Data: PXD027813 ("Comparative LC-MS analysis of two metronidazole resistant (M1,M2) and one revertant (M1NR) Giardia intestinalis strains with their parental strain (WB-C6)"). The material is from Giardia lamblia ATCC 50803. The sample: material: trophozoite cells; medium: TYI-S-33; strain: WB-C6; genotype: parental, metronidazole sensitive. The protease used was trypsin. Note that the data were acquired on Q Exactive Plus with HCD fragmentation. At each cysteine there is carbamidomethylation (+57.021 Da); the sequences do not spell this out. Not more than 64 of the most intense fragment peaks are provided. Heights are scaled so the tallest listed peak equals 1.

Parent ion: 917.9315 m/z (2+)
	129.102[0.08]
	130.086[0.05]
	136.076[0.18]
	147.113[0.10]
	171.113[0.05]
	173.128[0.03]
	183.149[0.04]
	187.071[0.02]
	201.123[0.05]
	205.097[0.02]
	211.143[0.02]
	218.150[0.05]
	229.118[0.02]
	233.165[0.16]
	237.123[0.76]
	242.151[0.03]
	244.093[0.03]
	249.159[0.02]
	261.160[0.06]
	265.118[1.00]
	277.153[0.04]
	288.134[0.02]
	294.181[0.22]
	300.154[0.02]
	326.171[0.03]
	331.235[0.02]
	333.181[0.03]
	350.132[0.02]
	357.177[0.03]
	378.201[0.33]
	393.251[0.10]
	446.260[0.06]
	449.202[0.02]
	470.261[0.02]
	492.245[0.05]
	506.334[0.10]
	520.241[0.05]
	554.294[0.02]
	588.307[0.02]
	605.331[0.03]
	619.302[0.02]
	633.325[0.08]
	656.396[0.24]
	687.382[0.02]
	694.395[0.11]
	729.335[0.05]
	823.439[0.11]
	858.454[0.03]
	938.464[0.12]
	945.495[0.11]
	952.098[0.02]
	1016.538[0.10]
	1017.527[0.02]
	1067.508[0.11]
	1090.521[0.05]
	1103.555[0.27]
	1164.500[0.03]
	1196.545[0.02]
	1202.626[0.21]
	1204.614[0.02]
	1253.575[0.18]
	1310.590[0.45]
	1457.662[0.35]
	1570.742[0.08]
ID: TYLFGGEEDEGMLVFK
Match confidence: 99%
Also possible: nothing close
Modified residues: none
Monoisotopic mass: 1833.8495 Da
Precursor mass error: -0.6 ppm
Matched intensity: 71%
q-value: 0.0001
Assignments: 129.102: y1-H2O+, 130.086: y1-NH3+, 136.076: imm(Y), 147.113: y1+, 187.071: int GE, 205.097: int FG, 233.165: int LF-CO, 237.123: a2+, 244.093: int GGE, 261.160: int LF, 265.118: b2+, 277.153: y2-NH3+, 294.181: y2+, 378.201: b3+, 393.251: y3+, 506.334: y4+, 694.395: y6+, 729.335: y13++, 823.439: y7+, 938.464: y8+, 1067.508: y9+, 1196.545: y10+, 1253.575: y11+, 1310.590: y12+, 1457.662: y13+, 1570.742: y14+